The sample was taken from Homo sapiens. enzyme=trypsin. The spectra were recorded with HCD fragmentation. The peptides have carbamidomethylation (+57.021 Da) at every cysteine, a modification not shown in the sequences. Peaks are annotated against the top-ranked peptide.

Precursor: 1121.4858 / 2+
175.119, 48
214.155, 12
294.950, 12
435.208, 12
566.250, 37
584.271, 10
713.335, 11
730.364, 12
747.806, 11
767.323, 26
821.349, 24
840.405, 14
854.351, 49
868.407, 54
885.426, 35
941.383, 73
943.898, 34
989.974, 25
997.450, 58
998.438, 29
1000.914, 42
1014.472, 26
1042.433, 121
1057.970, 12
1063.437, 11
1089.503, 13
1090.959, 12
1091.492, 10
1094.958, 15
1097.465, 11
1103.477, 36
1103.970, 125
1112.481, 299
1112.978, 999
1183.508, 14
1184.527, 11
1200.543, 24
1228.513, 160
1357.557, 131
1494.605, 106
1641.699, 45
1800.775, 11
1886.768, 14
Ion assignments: 175.119 is y1; 435.208 is y3; 566.250 is y4; 767.323 is y6; 854.351 is y7; 941.383 is y8; 1042.433 is y9; 1228.513 is y10; 1357.557 is y11; 1494.605 is y12; 747.806 is y12^2; 1641.699 is y13; 821.349 is y13^2; 1886.768 is y16; 943.898 is y16^2; 1000.914 is y17^2; 885.426 is b8; 1014.472 is b9; 1200.543 is b10; 584.271 is b6-NH3; 730.364 is b7-H2O; 868.407 is b8-NH3; 997.450 is b9-NH3; 1183.508 is b10-NH3; 214.155 is a2; 1112.481 is p-H2O^2; 1112.978 is p-NH3^2
Likeliest peptide: QLNSGTFHEWTSSSNMMER
Reliability: 99%
Runners-up: none
Modifications: none
Elemental formula: C93H140N28O33S2
Theoretical neutral mass: 2240.9579 Da
Backbone bonds with an ion: 13 of 18